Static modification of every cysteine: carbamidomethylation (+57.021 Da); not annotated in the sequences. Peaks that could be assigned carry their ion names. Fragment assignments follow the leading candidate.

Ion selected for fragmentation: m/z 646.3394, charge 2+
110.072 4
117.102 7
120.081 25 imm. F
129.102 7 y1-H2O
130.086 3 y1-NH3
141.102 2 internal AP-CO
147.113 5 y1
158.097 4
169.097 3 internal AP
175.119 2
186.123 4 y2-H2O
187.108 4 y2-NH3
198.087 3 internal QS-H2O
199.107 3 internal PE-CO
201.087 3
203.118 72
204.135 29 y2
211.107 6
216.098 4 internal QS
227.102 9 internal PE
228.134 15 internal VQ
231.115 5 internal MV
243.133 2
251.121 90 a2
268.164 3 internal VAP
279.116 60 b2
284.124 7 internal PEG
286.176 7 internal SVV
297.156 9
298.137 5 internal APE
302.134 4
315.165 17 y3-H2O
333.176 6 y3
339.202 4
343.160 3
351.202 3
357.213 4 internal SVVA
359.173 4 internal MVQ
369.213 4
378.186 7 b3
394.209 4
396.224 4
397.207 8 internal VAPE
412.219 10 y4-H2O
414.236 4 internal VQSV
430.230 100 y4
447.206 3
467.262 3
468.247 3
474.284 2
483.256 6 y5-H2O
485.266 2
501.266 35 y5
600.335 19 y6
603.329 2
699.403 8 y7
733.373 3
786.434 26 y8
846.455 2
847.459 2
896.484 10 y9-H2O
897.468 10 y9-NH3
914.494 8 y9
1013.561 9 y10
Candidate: FMVQSVVAPEGK - secure
Mods: none; Mass error: +0.0 ppm; Cleavages seen: 10 of 11

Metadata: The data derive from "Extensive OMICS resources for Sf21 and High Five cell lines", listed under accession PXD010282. The study's record names Spodoptera frugiperda and Trichoplusia ni. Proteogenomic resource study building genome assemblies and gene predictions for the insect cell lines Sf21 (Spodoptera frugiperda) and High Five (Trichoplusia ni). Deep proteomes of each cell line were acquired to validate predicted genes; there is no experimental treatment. The sample: strain: Sf21; material: cells; extract: tryptic peptides, high pH reversed-phase prefractionated; method: MaxQuant Andromeda peak list, HCD FTMS. For digestion, trypsin was used. Note that fragments of known charge are reported as if singly charged.